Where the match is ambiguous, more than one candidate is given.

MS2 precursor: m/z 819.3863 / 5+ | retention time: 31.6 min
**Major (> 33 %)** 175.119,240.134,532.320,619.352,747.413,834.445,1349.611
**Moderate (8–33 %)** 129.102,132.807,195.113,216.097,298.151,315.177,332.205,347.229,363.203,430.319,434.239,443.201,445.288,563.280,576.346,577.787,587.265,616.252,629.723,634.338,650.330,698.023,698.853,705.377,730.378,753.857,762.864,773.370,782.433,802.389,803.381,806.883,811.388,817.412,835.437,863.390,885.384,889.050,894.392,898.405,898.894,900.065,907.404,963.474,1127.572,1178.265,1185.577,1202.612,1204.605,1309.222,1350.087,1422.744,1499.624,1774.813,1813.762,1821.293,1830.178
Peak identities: y1 +R 175.12 | y2 +R[Deamidated] 332.21 | y3 +L 445.29 | y4 +S 532.32 | y5 +S 619.35 | y6 +Q 747.41 | y7 +S 834.45 | y8 +E 963.47 | y11 +PAA 1202.61 | y12++ +P 650.33 | y13++ +P 698.85 | b7 782.43 | y2-NH3 315.18 | y6-NH3 730.38 | y7-NH3 817.41 | y11-NH3 1185.58 | b2-H2O 240.13 | b13-NH3++ 753.86 | b16-NH3++ 898.41 | internal PP 195.11 | internal QS 216.10 | internal PPPA 363.20 | internal PPPAA 434.24 | internal PPPAAE 563.28
Sequence: EKPKEVAENQQNQSSDPEEEKGSQPPPAAESQSSLR[Deamidated]R
Chance of being right: 85%
Molecular formula: C167H270N52O68 | Theoretical neutral mass: 4091.9268 Da | Mass error: -7.7 ppm | Cleavages seen: 12 of 36 | From protein: Band 4.1-like protein 2 (EPB41L2, O43491) | Residues: 25-61 | Organism: Homo sapiens

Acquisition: The sample derives from Homo sapiens. The sample: clinical group: histologically normal; time: adult; material: spinal cord; extract: basic reversed-phase peptide fractionation; method: basic reversed-phase fractionation, LTQ Orbitrap Elite; fraction: 10. The digesting enzyme was trypsin. Ions fragmented via HCD.